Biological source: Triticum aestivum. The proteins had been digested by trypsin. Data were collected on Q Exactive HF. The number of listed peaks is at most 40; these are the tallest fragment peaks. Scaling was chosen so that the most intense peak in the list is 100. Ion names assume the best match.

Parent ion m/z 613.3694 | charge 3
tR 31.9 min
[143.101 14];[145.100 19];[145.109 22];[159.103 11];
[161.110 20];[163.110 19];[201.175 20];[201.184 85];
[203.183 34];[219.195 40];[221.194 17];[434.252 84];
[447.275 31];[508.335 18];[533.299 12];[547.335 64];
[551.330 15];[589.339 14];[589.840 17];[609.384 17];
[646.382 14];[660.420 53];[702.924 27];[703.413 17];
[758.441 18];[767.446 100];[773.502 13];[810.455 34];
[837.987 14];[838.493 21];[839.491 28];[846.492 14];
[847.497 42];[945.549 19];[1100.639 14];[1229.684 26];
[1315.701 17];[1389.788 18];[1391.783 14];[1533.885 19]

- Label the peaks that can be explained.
  508.34 = y2, 609.38 = y3, 447.28 = y5++, 533.30 = y7++, 589.84 = y8++, 646.38 = y9++, 702.92 = y10++, 434.25 = b1, 547.34 = b2, 660.42 = b3, 773.50 = b4, 945.55 = b6, 551.33 = b7++

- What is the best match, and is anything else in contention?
  [+304.2054]-ELIIGDRQTGK[+304.2054]
Probability: 0.99

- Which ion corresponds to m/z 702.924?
  What appears at m/z 702.924 is y10++, namely the last 10 residues (LIIGDRQTGK), charge 2+.

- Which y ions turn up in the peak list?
  y2, y3, y5, y7, y8, y9 and y10.